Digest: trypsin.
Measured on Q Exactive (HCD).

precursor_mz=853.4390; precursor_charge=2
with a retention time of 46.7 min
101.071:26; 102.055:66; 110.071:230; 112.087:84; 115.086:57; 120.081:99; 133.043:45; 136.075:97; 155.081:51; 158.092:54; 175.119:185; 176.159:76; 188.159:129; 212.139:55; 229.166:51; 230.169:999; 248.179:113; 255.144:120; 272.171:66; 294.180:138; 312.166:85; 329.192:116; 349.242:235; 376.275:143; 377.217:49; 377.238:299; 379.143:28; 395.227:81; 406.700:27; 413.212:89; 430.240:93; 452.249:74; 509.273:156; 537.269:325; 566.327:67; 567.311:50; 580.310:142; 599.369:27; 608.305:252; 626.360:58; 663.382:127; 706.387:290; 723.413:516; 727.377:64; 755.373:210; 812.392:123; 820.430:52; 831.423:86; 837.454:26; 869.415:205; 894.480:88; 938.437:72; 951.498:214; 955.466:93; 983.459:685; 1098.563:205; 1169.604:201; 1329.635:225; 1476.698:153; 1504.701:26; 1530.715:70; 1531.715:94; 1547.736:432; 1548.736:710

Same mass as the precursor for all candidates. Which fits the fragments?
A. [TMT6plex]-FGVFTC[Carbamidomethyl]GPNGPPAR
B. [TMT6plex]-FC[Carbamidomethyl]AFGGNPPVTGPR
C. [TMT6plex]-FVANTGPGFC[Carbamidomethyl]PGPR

Candidate B: [TMT6plex]-FC[Carbamidomethyl]AFGGNPPVTGPR. Tally of matched b and y ions: 3 for A, 19 for B and 5 for C.

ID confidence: 99%
What each peak is: 230.169 = intact tag | 983.459 = b7 | 723.413 = y7 | 537.269 = b2 | 377.238 = b1 | 706.387 = y7-NH3 | 608.305 = b3 | 349.242 = a1 | 1329.635 = y13 | 951.498 = y10 | 755.373 = b4 | 869.415 = b6 | 1098.563 = y11 | 1169.604 = y12 | 175.119 = y1 | 509.273 = a2 | 580.310 = a3 | 294.180 = PPV internal | 812.392 = b5 | 255.144 = y2-NH3 | 329.192 = y3 | 120.081 = imm(F) | 955.466 = a7 | 430.240 = y4 | 413.212 = y4-NH3 | 894.480 = y9 | 312.166 = y3-NH3 | 112.087 = imm(R-NH3) | 395.227 = PPVT internal | 452.249 = PPVTG internal | 272.171 = y2 | 727.377 = a4 | 626.360 = y6 | 158.092 = y1-NH3 | 820.430 = y8-NH3 | 155.081 = GP internal | 133.043 = imm(C(cam)) | 379.143 = C[Carbamidomethyl]AF internal | 837.454 = y8